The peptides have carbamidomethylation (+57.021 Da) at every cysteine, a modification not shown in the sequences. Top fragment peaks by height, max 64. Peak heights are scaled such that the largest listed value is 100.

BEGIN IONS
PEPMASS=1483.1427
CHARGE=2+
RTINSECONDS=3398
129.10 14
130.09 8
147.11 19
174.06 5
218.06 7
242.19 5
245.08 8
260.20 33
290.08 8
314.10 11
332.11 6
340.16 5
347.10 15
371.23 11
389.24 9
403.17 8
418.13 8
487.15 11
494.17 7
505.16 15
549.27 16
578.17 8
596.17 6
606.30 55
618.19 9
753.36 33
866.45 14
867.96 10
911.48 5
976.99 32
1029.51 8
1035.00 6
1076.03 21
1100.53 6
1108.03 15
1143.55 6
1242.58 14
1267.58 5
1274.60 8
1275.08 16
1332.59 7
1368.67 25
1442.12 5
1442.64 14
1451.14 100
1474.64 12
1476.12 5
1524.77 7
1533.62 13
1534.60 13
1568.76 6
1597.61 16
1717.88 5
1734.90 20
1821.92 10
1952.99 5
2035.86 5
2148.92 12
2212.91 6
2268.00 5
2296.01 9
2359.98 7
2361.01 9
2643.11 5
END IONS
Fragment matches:
147.11 → y1
260.20 → y2
389.24 → y3
549.27 → y4
606.30 → y5
753.36 → y6
866.45 → y7
1029.51 → y8
1143.55 → y9
1368.67 → y11
1524.77 → y12
1734.90 → y14
867.96 → y14 2+
1821.92 → y15
911.48 → y15 2+
1952.99 → y16
976.99 → y16 2+
1108.03 → y18 2+
174.06 → b1
418.13 → b3
505.16 → b4
1597.61 → b13
2212.91 → b18
2359.98 → b19
129.10 → y1-H2O
130.09 → y1-NH3
242.19 → y2-H2O
371.23 → y3-H2O
1717.88 → y14-NH3
1076.03 → y18-CH4SO 2+
487.15 → b4-H2O
618.19 → b5-H2O
1533.62 → b13-CH4SO
2148.92 → b18-CH4SO
1451.14 → precursor-CH4SO 2+
1474.64 → precursor-NH3 2+
218.06 → internal GC
245.08 → internal ED
290.08 → internal CE
314.10 → internal EDS-H2O
332.11 → internal EDS
340.16 → internal PQN
347.10 → internal GCE
403.17 → internal CEL
494.17 → internal FGCE
Proposed peptide: (ac)-MEDSMDM(ox)DMSPLRPQNYLFGCELK
Confidence: 0.98
Not ruled out: none
Elemental formula: C124H193N31O43S5; Monoisotopic mass: 2964.2472 Da; Share of listed intensity explained: 82%; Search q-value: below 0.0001; From protein: Nucleophosmin (NPM1, P06748); Residues: 1-24; Taxon: Homo sapiens; Order not fixed by the main ion series: E2-D3, M5-D6, M7-D8, P11-L12, P14-Q15

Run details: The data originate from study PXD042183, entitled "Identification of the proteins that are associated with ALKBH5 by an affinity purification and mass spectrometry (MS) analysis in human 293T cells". Organism: Homo sapiens. The sample: strain: HEK293T; material: nuclear extract; genotype: overexpression of HA-tagged ALKBH5; treatment: anti-HA affinity purification (bait HA-ALKBH5); medium: DMEM with 10% fetal bovine serum; extract: anti-HA immunoprecipitate, in-gel. Proteolytic enzyme: trypsin. Note that the data were acquired on Q Exactive with HCD fragmentation.